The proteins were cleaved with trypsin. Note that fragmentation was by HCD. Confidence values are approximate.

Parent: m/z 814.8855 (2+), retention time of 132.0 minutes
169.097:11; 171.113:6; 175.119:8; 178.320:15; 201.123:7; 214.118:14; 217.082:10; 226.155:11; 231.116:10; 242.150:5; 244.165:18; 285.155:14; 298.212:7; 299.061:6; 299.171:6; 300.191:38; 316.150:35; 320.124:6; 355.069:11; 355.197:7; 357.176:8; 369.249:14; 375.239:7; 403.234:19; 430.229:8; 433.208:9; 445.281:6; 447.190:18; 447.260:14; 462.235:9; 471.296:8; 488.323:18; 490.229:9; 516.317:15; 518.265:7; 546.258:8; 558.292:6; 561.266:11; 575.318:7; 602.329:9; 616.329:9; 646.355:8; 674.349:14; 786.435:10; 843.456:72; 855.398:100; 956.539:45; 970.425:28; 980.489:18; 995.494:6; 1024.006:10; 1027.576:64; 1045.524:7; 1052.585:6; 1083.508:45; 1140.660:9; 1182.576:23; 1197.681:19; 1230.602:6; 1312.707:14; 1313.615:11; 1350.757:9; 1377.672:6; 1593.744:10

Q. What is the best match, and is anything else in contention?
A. TDVMVLDPSSDFFR (near certain, 99%)

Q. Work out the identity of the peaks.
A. 175.119 -> y1+, 217.082 -> b2+, 316.150 -> b3+, 447.190 -> b4+, 518.265 -> a5+, 546.258 -> b5+, 855.398 -> y7+, 970.425 -> y8+, 1083.508 -> y9+, 1182.576 -> y10+, 1313.615 -> y11+
Likely interfering peptide: IGFDGLAIGGLSVGEPK, 2+, precursor 815.45. Ions: 171.113 -> b2+, 244.165 -> y2+, 430.229 -> y4+, 433.208 -> b4+, 490.229 -> b5+, 616.329 -> y6+, 674.349 -> b7+, 786.435 -> y8+, 843.456 -> y9+, 956.539 -> y10+, 1027.576 -> y11+, 1140.660 -> y12+, 1197.681 -> y13+, 1312.707 -> y14+